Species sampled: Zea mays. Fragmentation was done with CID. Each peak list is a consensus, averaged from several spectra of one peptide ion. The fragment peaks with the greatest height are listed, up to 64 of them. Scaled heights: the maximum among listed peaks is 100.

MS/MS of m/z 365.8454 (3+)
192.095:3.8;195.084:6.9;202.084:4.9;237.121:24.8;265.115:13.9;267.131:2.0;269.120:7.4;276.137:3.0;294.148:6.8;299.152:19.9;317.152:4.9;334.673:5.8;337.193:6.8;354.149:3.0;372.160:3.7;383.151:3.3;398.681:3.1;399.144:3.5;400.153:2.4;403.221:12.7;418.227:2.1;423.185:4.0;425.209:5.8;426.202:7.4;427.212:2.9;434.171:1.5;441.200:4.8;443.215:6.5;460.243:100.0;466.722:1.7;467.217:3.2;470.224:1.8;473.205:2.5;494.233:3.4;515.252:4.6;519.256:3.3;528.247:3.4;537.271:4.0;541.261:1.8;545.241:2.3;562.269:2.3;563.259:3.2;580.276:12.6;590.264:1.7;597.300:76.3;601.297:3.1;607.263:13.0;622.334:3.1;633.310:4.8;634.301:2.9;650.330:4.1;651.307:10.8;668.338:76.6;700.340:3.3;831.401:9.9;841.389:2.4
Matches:
- YTYAHGVER: secure
Mods: none; Theoretical neutral mass: 1094.5145 Da; Cleavages seen: 6 of 8; Order not fixed by the main ion series: V7-R9
Interpreted peaks: int HG 195.084 | a2+ 237.121 | b2+ 265.115 | int HGV 294.148 | y5++ 299.152 | y6++ 334.673 | int YAH 372.160 | y3+ 403.221 | int HGVE 423.185 | y4-NH3+ 443.215 | y4+ 460.243 | y8++ 466.722 | int TYAH 473.205 | y5-NH3+ 580.276 | y5+ 597.300 | y6-H2O+ 650.330 | y6-NH3+ 651.307 | y6+ 668.338 | y7+ 831.401